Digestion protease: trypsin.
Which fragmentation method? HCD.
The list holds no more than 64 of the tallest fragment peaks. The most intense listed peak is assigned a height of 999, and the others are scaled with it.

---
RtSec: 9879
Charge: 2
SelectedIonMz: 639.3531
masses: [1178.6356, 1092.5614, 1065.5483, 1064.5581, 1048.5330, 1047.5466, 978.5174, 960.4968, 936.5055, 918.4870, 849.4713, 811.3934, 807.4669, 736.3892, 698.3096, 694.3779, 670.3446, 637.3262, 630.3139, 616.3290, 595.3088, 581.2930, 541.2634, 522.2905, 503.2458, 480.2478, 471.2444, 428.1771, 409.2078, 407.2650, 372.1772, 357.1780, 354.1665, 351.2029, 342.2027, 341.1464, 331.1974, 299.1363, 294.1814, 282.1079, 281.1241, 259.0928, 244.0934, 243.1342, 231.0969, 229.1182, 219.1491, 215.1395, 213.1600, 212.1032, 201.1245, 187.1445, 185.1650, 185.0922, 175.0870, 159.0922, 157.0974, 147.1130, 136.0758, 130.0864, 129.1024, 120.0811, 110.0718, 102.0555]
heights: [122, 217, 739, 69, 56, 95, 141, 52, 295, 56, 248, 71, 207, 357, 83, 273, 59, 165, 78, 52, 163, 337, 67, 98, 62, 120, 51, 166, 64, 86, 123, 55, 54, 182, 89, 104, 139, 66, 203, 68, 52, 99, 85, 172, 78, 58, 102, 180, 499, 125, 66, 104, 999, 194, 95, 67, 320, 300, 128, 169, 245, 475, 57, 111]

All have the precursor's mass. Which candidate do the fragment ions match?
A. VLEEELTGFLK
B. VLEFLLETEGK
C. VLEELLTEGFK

VLEELLTEGFK, candidate C.

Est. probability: 99%
Peaks accounted for:
102.0555 → Imm-E
120.0811 → Imm-F
129.1024 → y1-H2O
130.0864 → y1-NH3
147.1130 → y1
185.1650 → a2
187.1445 → internal-LT-CO
213.1600 → b2
215.1395 → internal-LT
231.0969 → internal-TE
243.1342 → internal-LE
259.0928 → internal-EE
294.1814 → y2
342.2027 → b3
351.2029 → y3
354.1665 → internal-LEE-H2O
372.1772 → internal-LEE
471.2444 → b4
480.2478 → y4
581.2930 → y5
694.3779 → y6
807.4669 → y7
918.4870 → y8-H2O
936.5055 → y8
1047.5466 → y9-H2O
1065.5483 → y9
1178.6356 → y10